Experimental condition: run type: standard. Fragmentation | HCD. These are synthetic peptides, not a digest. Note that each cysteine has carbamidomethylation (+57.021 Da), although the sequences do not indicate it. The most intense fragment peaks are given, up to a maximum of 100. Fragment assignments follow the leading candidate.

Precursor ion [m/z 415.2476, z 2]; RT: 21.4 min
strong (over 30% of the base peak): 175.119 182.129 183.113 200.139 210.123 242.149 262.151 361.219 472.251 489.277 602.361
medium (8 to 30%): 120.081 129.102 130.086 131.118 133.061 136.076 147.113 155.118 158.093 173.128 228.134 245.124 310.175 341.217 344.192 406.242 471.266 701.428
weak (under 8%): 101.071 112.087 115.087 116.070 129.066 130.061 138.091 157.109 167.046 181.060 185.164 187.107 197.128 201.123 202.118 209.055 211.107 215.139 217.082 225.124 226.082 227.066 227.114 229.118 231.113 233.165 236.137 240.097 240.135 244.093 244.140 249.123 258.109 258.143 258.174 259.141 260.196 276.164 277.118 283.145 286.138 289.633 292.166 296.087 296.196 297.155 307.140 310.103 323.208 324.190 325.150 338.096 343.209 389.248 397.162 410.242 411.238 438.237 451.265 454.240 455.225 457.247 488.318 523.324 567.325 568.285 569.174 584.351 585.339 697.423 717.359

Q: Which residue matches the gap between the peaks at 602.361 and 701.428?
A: Taking the difference yields 99.067, in agreement with valine (V), residue mass 99.068.

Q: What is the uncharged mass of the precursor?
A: M = (m/z − 1.00728) × 2 = 828.481 Da.

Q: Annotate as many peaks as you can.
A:
  175.119 y1
  262.151 y2
  361.219 y3
  489.277 y4
  602.361 y5
  701.428 y6
  228.134 b2
  341.217 b3
  157.109 y1-H2O
  158.093 y1-NH3
  244.140 y2-H2O
  245.124 y2-NH3
  343.209 y3-H2O
  344.192 y3-NH3
  471.266 y4-H2O
  472.251 y4-NH3
  236.137 y4-H2O++
  584.351 y5-H2O
  585.339 y5-NH3
  210.123 b2-H2O
  211.107 b2-NH3
  323.208 b3-H2O
  324.190 b3-NH3
  451.265 b4-H2O
  101.071 a1
  200.139 a2
  406.242 precursor-H2O++
  187.107 int(VS)
  242.149 int(LQ)
  112.087 imm. R-NH3

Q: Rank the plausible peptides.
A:
1. QVLQVSR (confident)

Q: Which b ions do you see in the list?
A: b2 and b3.